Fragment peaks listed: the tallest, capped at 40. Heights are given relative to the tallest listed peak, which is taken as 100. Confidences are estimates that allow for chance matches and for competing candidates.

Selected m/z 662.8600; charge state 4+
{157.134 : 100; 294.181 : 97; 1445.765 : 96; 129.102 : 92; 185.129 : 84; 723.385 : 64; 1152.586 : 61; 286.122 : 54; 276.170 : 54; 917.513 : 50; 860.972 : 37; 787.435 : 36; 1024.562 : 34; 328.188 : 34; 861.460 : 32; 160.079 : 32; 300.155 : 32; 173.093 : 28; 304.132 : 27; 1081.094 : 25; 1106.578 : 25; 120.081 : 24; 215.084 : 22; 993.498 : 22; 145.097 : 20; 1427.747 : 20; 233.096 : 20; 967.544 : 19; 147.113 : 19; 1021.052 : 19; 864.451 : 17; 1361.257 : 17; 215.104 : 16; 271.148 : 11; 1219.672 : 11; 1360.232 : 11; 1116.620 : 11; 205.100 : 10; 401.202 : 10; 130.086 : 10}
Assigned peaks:
immonium F	120.081
y1-H2O	129.102
y1-NH3	130.086
TA-CO internal	145.097
y1	147.113
a2	157.134
TA internal	173.093
b2	185.129
MT-CO internal	205.100
MT-H2O internal	215.084
DV internal	215.104
MT internal	233.096
y2-H2O	276.170
AMT-H2O internal	286.122
y2	294.181
ALD internal	300.155
AMT internal	304.132
LDV internal	328.188
TALD internal	401.202
y12^2	723.385
y13^2	787.435
y14^2	860.972
y7	864.451
y15^2	917.513
y8	993.498
y17^2	1024.562
y18^2	1081.094
y9	1106.578
y19^2	1116.620
y10	1219.672
y12-H2O	1427.747
y12	1445.765
Leading candidate: LAMTALDVIFKPELLEGIREDFK - 0.90
Elemental formula: C122H198N28O35S
Error: -7.0 ppm
Measured neutral mass: 2647.411 Da

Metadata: Taxon: Homo sapiens. Precursor fragmentation: HCD.